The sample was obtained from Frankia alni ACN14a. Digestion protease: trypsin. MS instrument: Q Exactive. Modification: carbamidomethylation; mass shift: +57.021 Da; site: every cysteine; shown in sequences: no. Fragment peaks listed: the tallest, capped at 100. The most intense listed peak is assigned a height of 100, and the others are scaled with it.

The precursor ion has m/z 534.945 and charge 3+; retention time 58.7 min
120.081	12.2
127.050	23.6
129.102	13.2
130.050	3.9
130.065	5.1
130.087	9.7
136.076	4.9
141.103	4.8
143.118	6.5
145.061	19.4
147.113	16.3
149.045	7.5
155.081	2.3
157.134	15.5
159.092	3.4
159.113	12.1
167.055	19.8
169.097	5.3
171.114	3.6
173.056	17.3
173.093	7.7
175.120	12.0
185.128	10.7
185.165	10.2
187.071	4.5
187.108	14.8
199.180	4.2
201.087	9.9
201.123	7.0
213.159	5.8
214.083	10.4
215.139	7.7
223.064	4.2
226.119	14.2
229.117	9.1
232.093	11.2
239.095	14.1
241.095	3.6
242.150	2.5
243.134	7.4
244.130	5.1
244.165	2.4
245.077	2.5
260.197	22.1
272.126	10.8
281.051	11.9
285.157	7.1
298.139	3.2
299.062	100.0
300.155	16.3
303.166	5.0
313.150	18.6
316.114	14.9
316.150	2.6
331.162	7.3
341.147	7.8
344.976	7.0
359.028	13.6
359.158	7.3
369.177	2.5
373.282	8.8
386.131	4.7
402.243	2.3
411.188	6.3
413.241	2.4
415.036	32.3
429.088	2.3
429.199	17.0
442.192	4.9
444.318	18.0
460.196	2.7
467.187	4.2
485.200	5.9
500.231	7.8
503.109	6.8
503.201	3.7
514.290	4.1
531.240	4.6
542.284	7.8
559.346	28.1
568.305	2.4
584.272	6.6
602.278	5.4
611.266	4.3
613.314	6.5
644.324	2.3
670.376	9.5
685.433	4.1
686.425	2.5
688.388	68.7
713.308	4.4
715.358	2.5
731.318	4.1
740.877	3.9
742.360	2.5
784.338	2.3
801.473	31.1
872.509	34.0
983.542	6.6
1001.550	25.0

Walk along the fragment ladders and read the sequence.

Precursor m/z 534.945, charge 3+, neutral mass 1601.813 Da.

y ions read from the C-terminal end; the starting point is water plus a proton (19.018):
y1 147.113: +128.095 = K
y2 260.197: +113.084 = L/I
y3 373.282: +113.085 = L/I
y4 444.318: +71.036 = A
y5 559.346: +115.028 = D
y6 688.388: +129.042 = E
y7 801.473: +113.085 = L/I
y8 872.509: +71.036 = A
y9 1001.550: +129.041 = E
Gap from the last y ion to MH+: 601.27 = residues not identified by this step

b series | from N-terminus | start H+ (1.007):
b2 173.056: +172.049 = possibly D + G (order not shown)
b3 272.126: +99.070 = V
b4 359.158: +87.032 = S
b? 602.278: +243.120 = possibly D + K, or G + W, or R + S (order not shown)
b? 731.318: +129.040 = E

Partial sequence: <gap 172.049>VS<gap 243.120>EALEDALLK. L = Leu or Ile.

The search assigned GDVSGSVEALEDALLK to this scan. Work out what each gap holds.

172.049: GD, 172.048 by calculation
243.120: GSV, 243.122 by calculation
Peptide mass: 1601.815 Da (calculated).

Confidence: 0.99
Peak identities:
129.102  y1-H2O
130.087  y1-NH3
145.061  a2
147.113  y1
173.056  b2
214.083  int(SGS-H2O)
232.093  int(SGS)
244.130  a3
260.197  y2
272.126  b3
298.139  int(SVE-H2O)
300.155  int(VEA)
316.114  int(EDA)
316.150  int(SVE)
331.162  a4
341.147  b4-H2O
359.158  b4
373.282  y3
413.241  int(VEAL)
429.199  int(ALED)
444.318  y4
485.200  b6-H2O
559.346  y5
584.272  b7-H2O
602.278  b7
670.376  y6-H2O
688.388  y6
713.308  b8-H2O
731.318  b8
801.473  y7
872.509  y8
983.542  y9-H2O
1001.550  y9